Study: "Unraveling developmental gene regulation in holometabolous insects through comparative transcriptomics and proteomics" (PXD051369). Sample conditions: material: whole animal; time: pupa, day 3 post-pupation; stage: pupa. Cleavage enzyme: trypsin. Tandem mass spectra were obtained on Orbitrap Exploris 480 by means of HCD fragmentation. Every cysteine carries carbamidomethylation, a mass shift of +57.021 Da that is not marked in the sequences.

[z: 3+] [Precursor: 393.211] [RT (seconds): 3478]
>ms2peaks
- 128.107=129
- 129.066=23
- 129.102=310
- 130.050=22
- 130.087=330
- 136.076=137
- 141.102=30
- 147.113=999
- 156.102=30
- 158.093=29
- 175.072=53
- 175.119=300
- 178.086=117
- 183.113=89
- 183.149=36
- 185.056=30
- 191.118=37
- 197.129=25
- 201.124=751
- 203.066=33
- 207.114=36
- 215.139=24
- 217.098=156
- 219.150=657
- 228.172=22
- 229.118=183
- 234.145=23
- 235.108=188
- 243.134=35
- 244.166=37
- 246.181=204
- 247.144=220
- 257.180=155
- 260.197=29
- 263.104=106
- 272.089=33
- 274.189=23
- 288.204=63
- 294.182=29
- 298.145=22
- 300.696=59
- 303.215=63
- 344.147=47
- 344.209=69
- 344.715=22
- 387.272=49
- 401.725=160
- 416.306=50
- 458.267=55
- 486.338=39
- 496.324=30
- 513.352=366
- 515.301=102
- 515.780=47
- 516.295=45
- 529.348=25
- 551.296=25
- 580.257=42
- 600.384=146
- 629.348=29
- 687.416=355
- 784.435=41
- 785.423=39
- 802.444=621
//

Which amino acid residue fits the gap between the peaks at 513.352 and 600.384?
Taking the difference yields 87.032, in agreement with serine (S), residue mass 87.032.

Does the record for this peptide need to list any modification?
The answer is no.

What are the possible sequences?
- FDIDSSPIKR	99%

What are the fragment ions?
* 158.093 = y1-NH3
* 175.119 = y1
* 235.108 = a2
* 257.180 = y4 2+
* 263.104 = b2
* 300.696 = y5 2+
* 303.215 = y2
* 344.147 = internal DID
* 344.209 = y6 2+
* 401.725 = y7 2+
* 458.267 = y8 2+
* 496.324 = y4-NH3
* 513.352 = y4
* 515.780 = y9 2+
* 600.384 = y5
* 687.416 = y6
* 784.435 = y7-H2O
* 785.423 = y7-NH3
* 802.444 = y7

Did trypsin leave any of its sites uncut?
1, namely after K9.